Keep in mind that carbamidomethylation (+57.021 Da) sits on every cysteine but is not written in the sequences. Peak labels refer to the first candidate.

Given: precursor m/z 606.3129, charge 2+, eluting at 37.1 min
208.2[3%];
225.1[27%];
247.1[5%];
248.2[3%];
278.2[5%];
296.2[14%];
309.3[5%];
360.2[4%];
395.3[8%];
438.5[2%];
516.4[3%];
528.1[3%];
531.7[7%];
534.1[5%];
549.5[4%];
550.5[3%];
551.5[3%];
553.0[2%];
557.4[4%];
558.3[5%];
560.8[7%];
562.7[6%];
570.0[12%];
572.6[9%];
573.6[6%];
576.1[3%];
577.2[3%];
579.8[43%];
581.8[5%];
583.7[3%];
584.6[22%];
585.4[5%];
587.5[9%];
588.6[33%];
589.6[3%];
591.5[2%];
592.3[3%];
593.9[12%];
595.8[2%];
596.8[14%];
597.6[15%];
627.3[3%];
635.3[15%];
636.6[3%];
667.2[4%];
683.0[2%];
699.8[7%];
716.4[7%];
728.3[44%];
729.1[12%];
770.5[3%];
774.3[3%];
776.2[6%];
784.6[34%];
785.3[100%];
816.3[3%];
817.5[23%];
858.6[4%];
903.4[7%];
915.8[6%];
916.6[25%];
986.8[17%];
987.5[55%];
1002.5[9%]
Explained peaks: [(309.3, "y(3) +VGK(+6.02)"), (716.4, "y(6) +MFE"), (817.5, "y(7) +T"), (916.6, "y(8) +V"), (987.5, "y(9) +A"), (225.1, "b(2) +SH"), (296.2, "b(3) +A"), (395.3, "b(4) +V"), (627.3, "b(6) +TM"), (903.4, "b(8) +FE"), (1002.5, "b(9) +V"), (278.2, "b(3)-18"), (597.6, "parent-18^2")]
Leading candidate: SHAVTMFEVGK(+6.02)
How sure: high
Modified residues: a heavy SILAC label on K11
Formula: C47[13C]6H84N14O16S
Error: +0.1 ppm
Bond coverage: 7 of 10
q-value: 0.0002
Organism: Mus musculus
Order not shown by the fragments: S1-H2, F7-E8, G10-K11

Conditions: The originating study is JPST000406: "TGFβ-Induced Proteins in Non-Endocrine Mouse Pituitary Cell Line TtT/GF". The sample under study is from Mus musculus. Sample details: strain: TtT/GF; material: cultured cells; silac mix: vehicle (light) and TGFβ (heavy); fraction: fraction 14. Protease: trypsin. Which instrument? LTQ Orbitrap. Expect fragment mass errors of up to 0.5 m/z.